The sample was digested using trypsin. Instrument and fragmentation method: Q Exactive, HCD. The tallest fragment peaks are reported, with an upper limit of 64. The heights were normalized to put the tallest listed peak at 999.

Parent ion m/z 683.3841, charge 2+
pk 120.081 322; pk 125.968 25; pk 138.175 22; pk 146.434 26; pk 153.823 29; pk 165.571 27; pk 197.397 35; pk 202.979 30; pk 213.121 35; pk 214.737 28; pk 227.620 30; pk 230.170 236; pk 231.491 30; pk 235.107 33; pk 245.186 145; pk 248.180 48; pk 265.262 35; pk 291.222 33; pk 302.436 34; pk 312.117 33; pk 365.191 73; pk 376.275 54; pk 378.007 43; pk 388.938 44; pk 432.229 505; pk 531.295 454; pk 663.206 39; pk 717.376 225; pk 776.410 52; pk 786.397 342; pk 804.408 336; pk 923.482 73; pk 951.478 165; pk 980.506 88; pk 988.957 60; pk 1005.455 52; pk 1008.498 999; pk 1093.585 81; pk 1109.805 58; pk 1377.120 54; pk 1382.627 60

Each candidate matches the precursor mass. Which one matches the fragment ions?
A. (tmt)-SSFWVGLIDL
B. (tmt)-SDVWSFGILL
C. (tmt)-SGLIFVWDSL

The answer is B, (tmt)-SDVWSFGILL. Tally of matched b and y ions: 0 for A, 7 for B and 0 for C.

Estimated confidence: highly likely, 95%
Other contenders: (tmt)-SDVWSFGILI (less likely, 5%)
Ion assignments (best match): 1008.498 is b7 | 432.229 is b2 | 531.295 is b3 | 786.397 is b5-H2O | 804.408 is b5 | 120.081 is imm(F) | 230.170 is whole tag | 717.376 is b4 | 951.478 is b6 | 245.186 is y2 | 980.506 is a7 | 923.482 is a6 | 776.410 is a5 | 235.107 is internal SF